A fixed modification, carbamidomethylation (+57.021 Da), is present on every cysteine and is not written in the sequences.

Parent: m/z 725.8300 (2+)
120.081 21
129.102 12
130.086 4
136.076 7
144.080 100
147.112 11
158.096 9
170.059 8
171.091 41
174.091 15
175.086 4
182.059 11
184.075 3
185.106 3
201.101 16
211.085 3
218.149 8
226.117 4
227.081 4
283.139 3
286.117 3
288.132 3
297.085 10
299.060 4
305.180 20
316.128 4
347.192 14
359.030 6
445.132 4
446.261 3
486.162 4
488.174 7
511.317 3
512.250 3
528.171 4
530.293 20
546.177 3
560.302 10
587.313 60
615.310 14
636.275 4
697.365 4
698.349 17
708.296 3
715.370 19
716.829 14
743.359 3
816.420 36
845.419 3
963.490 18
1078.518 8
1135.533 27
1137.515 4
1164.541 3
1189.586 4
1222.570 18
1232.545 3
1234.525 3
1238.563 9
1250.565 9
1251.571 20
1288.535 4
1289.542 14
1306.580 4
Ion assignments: y1 (147.112), y2 (218.149), y3 (305.180), y5 (530.293), y6 (587.313), y7 (715.370), y8 (816.420), y9 (963.490), y10 (1078.518), y11 (1135.533), y12 (1222.570), b2 (316.128), b4 (488.174), y1-18 (129.102), y1-17 (130.086), y7-18 (697.365), y7-17 (698.349), a1 (201.101), a2 (288.132), prec-18(2+) (716.829), int PQ (226.117), int QGP (283.139), imm. F (120.081)
First choice: (ac)-WSGDFTQGPQSAK (confident)
Modifications: acetylation on the N-terminus
Elemental formula: C64H91N17O22
Intensity explained: 48%
Cleavages seen: 11 of 12
Protein: Interleukin-1 receptor type 1 (IL1R1, P14778)
Position in protein: 515-527
Organism: Homo sapiens
Observed mass: 1449.645 Da
Residues whose order the peaks leave open: P9-Q10

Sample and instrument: Biological source: Homo sapiens. Digestion enzyme: trypsin. Fragmentation | HCD.